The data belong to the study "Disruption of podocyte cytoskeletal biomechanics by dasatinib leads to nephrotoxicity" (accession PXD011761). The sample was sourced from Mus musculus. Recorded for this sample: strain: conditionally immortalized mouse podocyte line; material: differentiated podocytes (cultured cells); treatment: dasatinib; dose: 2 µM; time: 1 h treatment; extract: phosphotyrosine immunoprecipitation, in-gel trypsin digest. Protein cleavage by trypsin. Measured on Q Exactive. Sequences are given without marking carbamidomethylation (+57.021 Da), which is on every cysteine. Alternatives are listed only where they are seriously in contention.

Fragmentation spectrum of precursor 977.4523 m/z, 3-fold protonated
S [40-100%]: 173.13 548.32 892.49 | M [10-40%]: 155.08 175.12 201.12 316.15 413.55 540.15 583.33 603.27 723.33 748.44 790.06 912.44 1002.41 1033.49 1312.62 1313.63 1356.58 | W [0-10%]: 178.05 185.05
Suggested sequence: SLDSAETYSQHAQSLDGTM(ox)GSSIPLYR (fairly high, 90%)
Modifications: oxidation on M19 | Molecular formula: C123H192N34O47S | Calculated monoisotopic mass: 2929.3400 Da | Share of listed intensity explained: 68% | Bonds covered: 8 of 26 | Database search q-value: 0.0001 | Protein: Sorbin and SH3 domain-containing protein 2 (Sorbs2, Q3UTJ2) | Residues the ladder does not order: S1-L2, S4-E6, T7-L15, D16-M19, G20-S21, S22-I23, P24-Y26
Identified fragments: 175.12 is y1; 548.32 is y4; 748.44 is y6; 892.49 is y8; 1312.62 is y12; 201.12 is b2; 316.15 is b3; 603.27 is b6; 173.13 is a2; 1313.63 is y12 isotope